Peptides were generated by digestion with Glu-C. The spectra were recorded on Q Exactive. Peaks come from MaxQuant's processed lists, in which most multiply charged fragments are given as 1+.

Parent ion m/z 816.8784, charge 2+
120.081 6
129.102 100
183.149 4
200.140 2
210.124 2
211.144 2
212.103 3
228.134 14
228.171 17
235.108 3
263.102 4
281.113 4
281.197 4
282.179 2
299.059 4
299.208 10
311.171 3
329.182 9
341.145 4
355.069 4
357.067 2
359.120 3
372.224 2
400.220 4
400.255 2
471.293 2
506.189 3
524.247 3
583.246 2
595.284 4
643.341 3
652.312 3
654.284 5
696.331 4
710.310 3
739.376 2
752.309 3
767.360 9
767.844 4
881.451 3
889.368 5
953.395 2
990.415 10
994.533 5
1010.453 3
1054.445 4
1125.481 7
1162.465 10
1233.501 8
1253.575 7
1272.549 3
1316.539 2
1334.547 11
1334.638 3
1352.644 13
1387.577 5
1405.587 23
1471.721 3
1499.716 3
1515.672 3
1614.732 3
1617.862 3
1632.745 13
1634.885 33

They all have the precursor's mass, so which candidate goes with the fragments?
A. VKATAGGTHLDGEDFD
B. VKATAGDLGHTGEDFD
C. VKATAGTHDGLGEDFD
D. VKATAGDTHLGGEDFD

D fits best.

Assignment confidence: 99%
Peak labels:
- y2, 281.113
- y7, 752.309
- y8, 889.368
- y9, 990.415
- y11, 1162.465
- y12, 1233.501
- y13, 1334.547
- y14, 1405.587
- b2, 228.171
- b3, 299.208
- b4, 400.255
- b5, 471.293
- b7, 643.341
- b9, 881.451
- b10, 994.533
- b14, 1352.644
- b15, 1499.716
- y2-H2O, 263.102
- y13-H2O, 1316.539
- y14-H2O, 1387.577
- y15-H2O, 1515.672
- b2-NH3, 211.144
- b3-H2O, 281.197
- b3-NH3, 282.179
- b14-H2O, 1334.638
- a15, 1471.721
- prec, 1632.745
- internal LGG, 228.134
- internal GGED, 359.120
- internal KATA, 372.224
- immonium F, 120.081